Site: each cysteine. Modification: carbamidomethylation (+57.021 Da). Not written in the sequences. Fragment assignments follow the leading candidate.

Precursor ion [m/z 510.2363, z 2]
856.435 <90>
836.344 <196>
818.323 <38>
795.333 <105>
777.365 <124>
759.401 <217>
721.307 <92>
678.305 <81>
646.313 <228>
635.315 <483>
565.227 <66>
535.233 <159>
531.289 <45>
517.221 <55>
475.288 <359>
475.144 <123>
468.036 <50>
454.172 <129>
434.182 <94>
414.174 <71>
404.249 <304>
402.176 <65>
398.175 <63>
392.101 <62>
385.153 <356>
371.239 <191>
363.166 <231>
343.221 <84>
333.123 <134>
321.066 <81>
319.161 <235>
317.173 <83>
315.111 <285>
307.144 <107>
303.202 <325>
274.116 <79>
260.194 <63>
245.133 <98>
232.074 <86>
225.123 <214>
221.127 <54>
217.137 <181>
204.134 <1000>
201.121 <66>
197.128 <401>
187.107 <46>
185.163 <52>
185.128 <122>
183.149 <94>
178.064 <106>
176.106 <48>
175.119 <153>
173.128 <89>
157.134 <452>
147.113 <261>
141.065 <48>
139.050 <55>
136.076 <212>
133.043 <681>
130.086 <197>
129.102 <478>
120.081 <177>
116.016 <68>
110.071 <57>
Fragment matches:
y1-H2O: 129.102
y1-NH3: 130.086
immonium C(cam): 133.043
y1: 147.113
y2-NH3: 187.107
a2: 197.128
y2: 204.134
b2: 225.123
y3: 303.202
internal-CAT-H2O: 315.111
internal-CAT: 333.123
b3: 385.153
y7^2+: 398.175
y4: 404.249
y5: 475.288
y6: 635.315
Potential peptides: {"[-17.0265]-QLCCATVGK": "99%"}
Mods: cyclisation to pyroglutamate on the N-terminus
Molecular formula: C41H70N12O14S2
Mass error: +0.5 ppm
Cleavages seen: 7 of 8
Neutral mass: 1018.458 Da
Order taken from the database: Q1-L2

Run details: Species sampled: Apis mellifera. Proteins were cut into peptides with trypsin. Analysis was carried out on Q Exactive.